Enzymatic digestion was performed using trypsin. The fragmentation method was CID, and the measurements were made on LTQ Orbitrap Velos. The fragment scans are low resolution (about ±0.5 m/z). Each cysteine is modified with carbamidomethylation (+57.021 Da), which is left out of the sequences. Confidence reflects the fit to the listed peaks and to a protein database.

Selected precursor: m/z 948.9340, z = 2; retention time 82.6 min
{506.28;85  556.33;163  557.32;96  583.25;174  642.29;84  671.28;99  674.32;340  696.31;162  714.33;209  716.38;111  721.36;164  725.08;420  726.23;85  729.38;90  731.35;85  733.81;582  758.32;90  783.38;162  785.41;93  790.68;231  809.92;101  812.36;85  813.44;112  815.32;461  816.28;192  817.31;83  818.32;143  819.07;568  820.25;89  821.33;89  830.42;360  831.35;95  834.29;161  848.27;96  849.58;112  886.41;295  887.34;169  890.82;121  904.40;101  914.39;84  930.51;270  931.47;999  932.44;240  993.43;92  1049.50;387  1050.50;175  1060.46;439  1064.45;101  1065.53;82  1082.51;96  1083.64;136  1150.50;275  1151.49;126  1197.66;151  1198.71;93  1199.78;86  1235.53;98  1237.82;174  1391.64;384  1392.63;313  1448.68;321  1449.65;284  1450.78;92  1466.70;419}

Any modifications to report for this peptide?
No, there is none to report.

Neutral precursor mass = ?
1895.853 Da, i.e. (m/z − 1.00728) × 2.

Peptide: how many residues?
Number of residues: 18.

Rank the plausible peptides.
FLGMGPGSTYAGSDFAYR
Confidence: near certain

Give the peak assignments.
556.33 [y4], 671.28 [y5], 758.32 [y6], 815.32 [y7], 886.41 [y8], 1049.50 [y9], 1150.50 [y10], 1391.64 [y13], 696.31 [y13^2], 1448.68 [y14], 725.08 [y14^2], 819.07 [y16^2], 506.28 [b5], 848.27 [b9], 1082.51 [b11], 642.29 [b7-18], 729.38 [b8-18], 830.42 [b9-18], 993.43 [b10-18], 1064.45 [b11-18], 816.28 [y7 iso1], 831.35 [b9-18 iso1], 887.34 [y8 iso1], 1050.50 [y9 iso1], 1065.53 [b11-18 iso1], 1151.49 [y10 iso1], 1392.63 [y13 iso1], 1449.65 [y14 iso1]

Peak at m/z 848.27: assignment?
m/z 848.27 = b9; the first 9 residues (FLGMGPGST), charge 1+.

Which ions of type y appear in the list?
y4, y5, y6, y7, y8, y9, y10, y13, y14 and y16.

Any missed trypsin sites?
None were missed.

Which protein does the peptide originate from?
Penicillin acylase family protein (MXAN_2906, Q1D8A6), residues 93 to 110.